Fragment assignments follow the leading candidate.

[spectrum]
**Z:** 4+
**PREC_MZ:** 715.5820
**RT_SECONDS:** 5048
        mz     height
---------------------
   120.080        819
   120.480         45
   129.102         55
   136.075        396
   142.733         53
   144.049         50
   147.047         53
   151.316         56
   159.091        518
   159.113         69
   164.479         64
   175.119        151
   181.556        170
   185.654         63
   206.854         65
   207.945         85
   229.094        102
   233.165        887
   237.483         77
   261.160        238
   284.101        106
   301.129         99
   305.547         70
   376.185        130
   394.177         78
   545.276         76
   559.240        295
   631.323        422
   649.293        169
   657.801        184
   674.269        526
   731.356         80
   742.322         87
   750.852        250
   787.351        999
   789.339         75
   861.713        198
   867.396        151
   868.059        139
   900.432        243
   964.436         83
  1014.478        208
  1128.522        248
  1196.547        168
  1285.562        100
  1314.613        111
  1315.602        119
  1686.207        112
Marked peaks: 175.119 y1, 559.240 y4, 674.269 y5, 787.351 y6, 394.177 y6++, 900.432 y7, 1014.478 y8, 1128.522 y9, 1314.613 y10, 657.801 y10++, 750.852 y12++, 261.160 b2, 376.185 b3, 1196.547 b10, 649.293 y10-NH3++, 233.165 a2, 229.094 int NN, 301.129 int WN, 120.080 immonium F, 136.075 immonium Y, 159.091 immonium W
Putative peptide: FLDAFKEEDTYSVWNNIIDSC[Carbamidomethyl]HR (almost certain)
Modifications: carbamidomethylation on C21; Elemental formula: C127H183N33O41S; Calculated mass: 2858.2970 Da; Matched intensity: 71%; Cleavages seen: 12 of 22; Measured neutral mass: 2858.299 Da

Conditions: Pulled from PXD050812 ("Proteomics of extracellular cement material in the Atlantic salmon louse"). Sample organism: Lepeophtheirus salmonis. The study characterises major vault protein paralogues in the salmon louse and their expression across tissues. A single gel band at about 100 kDa from cement of adult female lice was analysed by proteomics to identify the protein. Digest: trypsin. Tandem mass spectra were obtained on Orbitrap Eclipse by means of HCD fragmentation.